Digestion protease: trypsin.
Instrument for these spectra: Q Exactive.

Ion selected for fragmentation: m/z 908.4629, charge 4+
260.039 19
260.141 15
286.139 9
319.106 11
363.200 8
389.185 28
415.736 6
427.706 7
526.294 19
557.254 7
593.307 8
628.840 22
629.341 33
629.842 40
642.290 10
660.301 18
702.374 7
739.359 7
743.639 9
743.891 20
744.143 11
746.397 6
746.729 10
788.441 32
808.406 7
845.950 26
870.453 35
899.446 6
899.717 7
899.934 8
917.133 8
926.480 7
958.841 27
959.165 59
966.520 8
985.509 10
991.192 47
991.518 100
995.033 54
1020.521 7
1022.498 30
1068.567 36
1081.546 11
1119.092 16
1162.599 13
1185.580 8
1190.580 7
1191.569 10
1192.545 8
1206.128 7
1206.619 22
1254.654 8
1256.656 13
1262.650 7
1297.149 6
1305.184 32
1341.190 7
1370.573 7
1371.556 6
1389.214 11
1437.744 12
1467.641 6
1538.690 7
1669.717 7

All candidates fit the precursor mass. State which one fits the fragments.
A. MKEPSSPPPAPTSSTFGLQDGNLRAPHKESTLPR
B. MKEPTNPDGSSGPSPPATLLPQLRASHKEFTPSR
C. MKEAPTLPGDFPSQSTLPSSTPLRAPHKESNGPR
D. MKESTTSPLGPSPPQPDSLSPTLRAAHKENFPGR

A fits best.

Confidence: almost certain
Interpreted peaks: b2 (260.141) | PTS internal (286.139) | PPPA internal (363.200) | b3 (389.185) | y7++ (415.736) | b8++ (427.706) | b6-H2O (642.290) | b6 (660.301) | y6 (702.374) | y20+++ (746.397) | y20+++ isotope (746.729) | y14++ (788.441) | y15++ (845.950) | y24+++ (870.453) | y26+++ (926.480) | y27+++ (958.841) | y17++ (966.520) | y28+++ (991.192) | y28+++ isotope (991.518) | y18++ (995.033) | b10 (1022.498) | y19++ (1068.567) | y31+++ (1081.546) | y20++ (1119.092) | y21++ (1162.599) | y22++ (1206.128) | y23++ (1256.656) | y24++ (1305.184) | y26++ (1389.214) | y27++ (1437.744)